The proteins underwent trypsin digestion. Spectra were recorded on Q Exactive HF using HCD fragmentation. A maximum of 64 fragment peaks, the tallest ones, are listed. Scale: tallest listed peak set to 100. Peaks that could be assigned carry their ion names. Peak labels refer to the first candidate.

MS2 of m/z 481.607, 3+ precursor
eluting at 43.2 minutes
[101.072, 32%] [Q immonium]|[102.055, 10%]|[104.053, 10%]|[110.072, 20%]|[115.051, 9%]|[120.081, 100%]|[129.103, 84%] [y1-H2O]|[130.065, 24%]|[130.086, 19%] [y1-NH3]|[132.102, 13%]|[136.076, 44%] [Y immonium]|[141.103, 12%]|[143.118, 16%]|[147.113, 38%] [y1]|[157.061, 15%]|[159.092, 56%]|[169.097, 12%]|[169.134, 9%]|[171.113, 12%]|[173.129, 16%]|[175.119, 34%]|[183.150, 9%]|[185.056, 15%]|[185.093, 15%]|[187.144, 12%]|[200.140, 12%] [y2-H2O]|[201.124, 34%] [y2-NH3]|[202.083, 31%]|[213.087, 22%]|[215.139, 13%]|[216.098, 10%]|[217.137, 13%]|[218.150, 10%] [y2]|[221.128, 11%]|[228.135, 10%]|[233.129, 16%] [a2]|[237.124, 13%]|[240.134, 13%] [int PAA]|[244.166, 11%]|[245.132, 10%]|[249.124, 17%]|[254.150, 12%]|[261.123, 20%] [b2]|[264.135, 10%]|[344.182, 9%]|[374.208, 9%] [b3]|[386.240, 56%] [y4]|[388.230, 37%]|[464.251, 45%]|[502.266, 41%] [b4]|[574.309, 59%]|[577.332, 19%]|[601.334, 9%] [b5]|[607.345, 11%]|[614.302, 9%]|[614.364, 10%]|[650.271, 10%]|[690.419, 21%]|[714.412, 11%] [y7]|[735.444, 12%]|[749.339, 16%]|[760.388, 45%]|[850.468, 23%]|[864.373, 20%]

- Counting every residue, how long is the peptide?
  It has 13 residues.

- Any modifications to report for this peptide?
  No modification to report.

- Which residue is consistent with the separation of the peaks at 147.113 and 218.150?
  The observed gap, 71.037, agrees with the residue mass of alanine (A), 71.037.

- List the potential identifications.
  - PYLQVQTNIPAAK, probability 0.99

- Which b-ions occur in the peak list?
  b2, b3, b4 and b5.

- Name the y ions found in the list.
  y1, y2, y4 and y7.

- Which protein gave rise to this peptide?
  L-dopachrome isomerase (LOC116288847, A0A6P8HG44, Actinia tenebrosa), residues 2 to 14.

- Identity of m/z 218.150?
  m/z 218.150: y2, the last 2 residues (AK), charge 1+.